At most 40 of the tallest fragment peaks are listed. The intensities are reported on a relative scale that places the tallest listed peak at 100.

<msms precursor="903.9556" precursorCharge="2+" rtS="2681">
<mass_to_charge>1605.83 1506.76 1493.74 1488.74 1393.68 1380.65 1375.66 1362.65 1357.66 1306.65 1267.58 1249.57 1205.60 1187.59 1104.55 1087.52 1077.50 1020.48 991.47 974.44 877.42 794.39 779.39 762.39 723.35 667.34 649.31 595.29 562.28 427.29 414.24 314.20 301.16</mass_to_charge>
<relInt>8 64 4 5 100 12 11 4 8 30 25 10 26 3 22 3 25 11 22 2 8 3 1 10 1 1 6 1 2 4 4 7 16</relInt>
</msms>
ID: NSVISTTLNDLSNWSR
ID confidence: 99%
Modified residues: none | Molecular formula: C76H123N23O28 | Backbone bonds with an ion: 11 of 15 | Source protein: NAD(P)H-quinone oxidoreductase subunit K, chloroplastic (ndhK, P56756) | Position in protein: 15-30
Ions assigned: 414.24 = b4, 562.28 = y4, 649.31 = y5, 762.39 = y6, 877.42 = y7, 974.44 = y8-NH3, 991.47 = y8, 1087.52 = y9-NH3, 1104.55 = y9, 1187.59 = y10-H2O, 1205.60 = y10, 1306.65 = y11, 1393.68 = y12, 1506.76 = y13, 1605.83 = y14

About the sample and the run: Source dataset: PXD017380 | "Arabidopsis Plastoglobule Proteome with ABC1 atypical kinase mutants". Origin (species): Arabidopsis thaliana. The sample: strain: Col-0; time: 2.5 weeks growth; medium: soil, 16 hour photoperiod. The protease used was trypsin. Spectrometer: Q Exactive.